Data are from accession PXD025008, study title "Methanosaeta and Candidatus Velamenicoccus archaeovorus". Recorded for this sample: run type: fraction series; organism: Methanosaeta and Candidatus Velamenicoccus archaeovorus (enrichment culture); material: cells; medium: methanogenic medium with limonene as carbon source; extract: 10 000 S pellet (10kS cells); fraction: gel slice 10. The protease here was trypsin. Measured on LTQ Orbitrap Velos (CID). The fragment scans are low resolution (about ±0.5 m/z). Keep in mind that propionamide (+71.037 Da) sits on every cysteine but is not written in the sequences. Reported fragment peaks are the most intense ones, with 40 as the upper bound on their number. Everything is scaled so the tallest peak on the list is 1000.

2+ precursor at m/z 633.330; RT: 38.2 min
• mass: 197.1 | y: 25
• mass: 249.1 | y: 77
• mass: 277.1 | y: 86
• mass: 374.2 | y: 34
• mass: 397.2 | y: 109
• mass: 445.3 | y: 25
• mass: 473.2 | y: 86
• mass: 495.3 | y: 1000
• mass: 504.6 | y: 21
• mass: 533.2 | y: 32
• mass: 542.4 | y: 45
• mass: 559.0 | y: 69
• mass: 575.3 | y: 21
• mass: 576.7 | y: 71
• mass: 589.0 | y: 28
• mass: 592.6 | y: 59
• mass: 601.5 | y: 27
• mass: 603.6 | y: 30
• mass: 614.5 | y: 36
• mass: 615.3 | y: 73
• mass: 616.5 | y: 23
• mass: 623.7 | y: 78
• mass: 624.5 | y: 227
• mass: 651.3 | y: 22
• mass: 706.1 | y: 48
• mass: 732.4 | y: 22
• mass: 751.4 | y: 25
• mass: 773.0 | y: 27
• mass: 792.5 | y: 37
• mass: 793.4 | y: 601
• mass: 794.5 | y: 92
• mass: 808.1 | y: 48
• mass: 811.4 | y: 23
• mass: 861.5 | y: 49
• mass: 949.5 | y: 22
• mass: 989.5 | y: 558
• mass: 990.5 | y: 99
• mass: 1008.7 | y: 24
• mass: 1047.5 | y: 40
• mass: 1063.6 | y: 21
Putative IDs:
  IYPVPGYATER (0.98)
Formula: C59H88N14O17
Monoisotopic mass: 1264.6452 Da
Explained intensity: 77%
Bonds covered: 4 of 10
Assigned peaks: a2 at 249.1; b2 at 277.1; b3 at 374.2; y7²⁺ at 397.2; a4 at 445.3; b4 at 473.2; y9²⁺ at 495.3; a5 at 542.4; p-H2O²⁺ at 624.5; y7 at 793.4; y7 iso1 at 794.5; b8 at 861.5; y9 at 989.5; y9 iso1 at 990.5; a10 at 1063.6